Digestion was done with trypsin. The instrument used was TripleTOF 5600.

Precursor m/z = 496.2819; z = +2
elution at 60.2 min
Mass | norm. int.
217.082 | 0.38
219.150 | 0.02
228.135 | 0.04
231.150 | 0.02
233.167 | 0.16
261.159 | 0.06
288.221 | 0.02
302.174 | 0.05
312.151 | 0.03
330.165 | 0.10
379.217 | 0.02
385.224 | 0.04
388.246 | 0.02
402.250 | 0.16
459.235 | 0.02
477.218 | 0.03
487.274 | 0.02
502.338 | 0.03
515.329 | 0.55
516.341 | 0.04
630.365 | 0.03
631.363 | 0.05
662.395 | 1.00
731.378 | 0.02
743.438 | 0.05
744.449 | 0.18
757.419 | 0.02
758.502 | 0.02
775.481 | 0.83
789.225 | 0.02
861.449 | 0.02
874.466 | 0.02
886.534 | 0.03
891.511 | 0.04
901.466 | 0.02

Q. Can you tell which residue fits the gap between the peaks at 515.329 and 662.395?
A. Here the gap is 147.066, a match for phenylalanine (F) with its residue mass of 147.068.

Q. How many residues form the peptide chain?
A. It contains 8 residues.

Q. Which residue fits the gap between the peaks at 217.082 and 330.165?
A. Taking the difference yields 113.083, in agreement with leucine or isoleucine (L/I), residue mass 113.084.

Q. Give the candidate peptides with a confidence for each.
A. {"SELFINLR": "99%"}

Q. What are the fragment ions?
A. 402.250 = y3 | 515.329 = y4 | 662.395 = y5 | 775.481 = y6 | 388.246 = y6++ | 217.082 = b2 | 330.165 = b3 | 385.224 = y3-NH3 | 312.151 = b3-H2O | 302.174 = a3 | 487.274 = p-H2O++ | 228.135 = internal IN | 261.159 = internal LF

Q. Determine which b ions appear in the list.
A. b2 and b3.

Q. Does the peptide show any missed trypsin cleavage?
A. None were missed.

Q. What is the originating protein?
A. Calpain-1 catalytic subunit (GSONMT00069187001, A0A060W802), residues 510 to 517 (not unique: other genes encoding it, 11).

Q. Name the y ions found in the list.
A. y3, y4, y5 and y6.